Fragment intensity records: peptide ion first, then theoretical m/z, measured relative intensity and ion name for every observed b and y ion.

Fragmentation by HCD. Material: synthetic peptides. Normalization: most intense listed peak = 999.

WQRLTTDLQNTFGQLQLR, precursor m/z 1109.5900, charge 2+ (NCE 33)
175.119 558 y1
471.246 210 b3
679.347 81 b11 2+
714.426 130 y6
845.421 124 b14 2+
861.494 121 y7
901.453 999 b7
952.521 114 y16 2+
965.992 83 b16 2+
1014.537 108 b8
1076.585 125 y9
1142.595 95 b9
1204.643 120 y10
1317.727 900 y11
1432.754 198 y12
1634.850 184 y14
1747.934 174 y15

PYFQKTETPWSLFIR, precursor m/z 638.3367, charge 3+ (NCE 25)
175.119 55 y1
261.123 334 b2
288.203 37 y2
383.200 19 b6 2+
408.192 69 b3
435.271 176 y3
447.721 43 b7 2+
459.763 999 y7 2+
498.245 196 b8 2+
510.287 147 y8 2+
536.250 99 b4
546.772 162 b9 2+
548.355 183 y4
635.388 591 y5
639.811 203 b10 2+
664.345 47 b5
683.327 77 b11 2+
689.380 88 y11 2+
739.869 44 b12 2+
753.409 92 y12 2+
765.393 35 b6
821.467 239 y6
826.943 766 y13 2+
894.436 79 b7
908.475 355 y14 2+
918.520 545 y7
995.483 356 b8
1019.567 72 y8
1148.610 41 y9
1249.658 40 y10

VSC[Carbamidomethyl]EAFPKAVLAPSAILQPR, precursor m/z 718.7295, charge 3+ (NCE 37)
175.119 41 y1
187.108 59 b2
257.161 5 y4 2+
272.172 171 y2
347.138 19 b3
400.230 118 y3
441.264 167 y8 2+
476.181 34 b4
476.782 7 y9 2+
495.739 29 b9 2+
513.314 327 y4
547.218 61 b5
626.398 232 y5
682.425 15 y13 2+
694.286 70 b6
697.436 320 y6
730.951 10 y14 2+
784.468 513 y7
791.339 10 b7
881.520 999 y8
919.434 8 b8
952.557 180 y9
984.540 7 y18 2+
990.471 88 b9
1028.056 6 y19 2+
1065.641 111 y10
1089.540 75 b10
1164.710 45 y11
1202.624 14 b11
1235.747 34 y12
1273.661 17 b12
1363.842 8 y13
1460.895 30 y14

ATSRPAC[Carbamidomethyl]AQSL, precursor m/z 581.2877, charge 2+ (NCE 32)
132.102 341 y1
173.092 182 b2
219.134 917 y2
292.661 6 b6 2+
347.193 54 y3
372.677 298 b7 2+
408.195 370 b8 2+
416.225 352 b4
418.230 15 y4
472.224 224 b9 2+
513.278 27 b5
515.740 238 b10 2+
578.260 11 y5
584.315 260 b6
744.346 545 b7
746.350 52 y7
815.383 771 b8
902.451 25 y8
943.441 999 b9
989.483 104 y9
1030.474 122 b10
1090.531 10 y10

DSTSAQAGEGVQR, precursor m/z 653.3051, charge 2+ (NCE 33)
175.119 179 y1
203.066 125 b2
303.178 94 y2
304.114 49 b3
459.267 314 y4
462.183 47 b5
588.310 96 y5
590.242 54 b6
645.331 953 y6
661.279 46 b7
716.369 999 y7
844.427 695 y8
915.464 419 y9
1002.496 369 y10
1103.544 65 y11

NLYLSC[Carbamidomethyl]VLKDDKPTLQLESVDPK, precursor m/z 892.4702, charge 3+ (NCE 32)
147.113 88 y1
228.134 276 b2
244.166 999 y2
359.193 37 y3
391.198 349 b3
504.282 51 b4
545.293 66 y5
546.299 19 b9 2+
591.314 21 b5
613.835 58 y11 2+
674.336 45 y6
787.420 59 y7
792.909 22 y14 2+
856.957 20 y15 2+
913.499 39 y16 2+
915.478 47 y8
963.033 16 y17 2+
963.497 34 b8
1028.562 37 y9
1043.048 39 y18 2+
1086.564 91 y19 2+
1129.610 33 y10
1143.106 85 y20 2+
1206.619 44 b10
1216.623 188 b21 2+
1224.638 86 y21 2+
1226.663 166 y11
1321.646 58 b11
1354.758 35 y12
1449.741 53 b12
1469.785 54 y13
1584.812 25 y14
1825.991 14 y16

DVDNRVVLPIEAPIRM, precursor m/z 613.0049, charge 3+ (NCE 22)
150.058 14 y1
215.103 26 b2
258.652 57 y4 2+
294.170 17 y5 2+
306.159 12 y2
350.175 33 b6 2+
358.692 13 y6 2+
399.709 100 b7 2+
456.251 215 b8 2+
463.760 999 y8 2+
504.777 322 b9 2+
516.296 272 y4
520.302 166 y9 2+
561.319 77 b10 2+
587.333 196 y5
600.274 15 b5
625.841 107 b11 2+
661.359 115 b12 2+
697.421 17 y12 2+
699.342 62 b6
716.376 365 y6
754.443 8 y13 2+
798.410 259 b7
811.956 91 y14 2+
829.460 80 y7
911.495 658 b8
926.513 368 y8
1039.597 27 y9
1121.631 34 b10

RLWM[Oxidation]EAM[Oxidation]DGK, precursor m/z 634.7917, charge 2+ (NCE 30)
147.113 178 y1
204.134 999 y2
270.192 30 b2
319.161 238 y3
366.679 23 b5 2+
402.197 85 b6 2+
456.272 110 b3
466.197 75 y4
537.234 121 y5
732.350 203 b5
803.387 174 b6
950.422 122 b7
1065.449 365 b8
1122.471 154 b9

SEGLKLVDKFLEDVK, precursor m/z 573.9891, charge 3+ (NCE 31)
147.113 248 y1
217.082 302 b2
246.181 999 y2
274.103 155 b3
302.171 2 y5 2+
361.208 49 y3
375.705 44 y6 2+
387.187 60 b4
421.735 6 b8 2+
439.753 81 y7 2+
485.782 16 b9 2+
490.251 100 y4
497.266 35 y8 2+
515.282 30 b5
546.800 23 y9 2+
559.316 97 b10 2+
603.335 265 y5
603.342 265 y10 2+
615.858 46 b11 2+
628.366 85 b6
667.390 93 y11 2+
680.380 25 b12 2+
723.932 32 y12 2+
727.435 90 b7
737.893 522 b13 2+
750.403 225 y6
752.443 402 y13 2+
787.427 18 b14 2+
816.964 28 y14 2+
842.462 104 b8
878.498 30 y7
970.557 39 b9
993.525 34 y8
1092.594 22 y9
1117.625 10 b10
1205.678 20 y10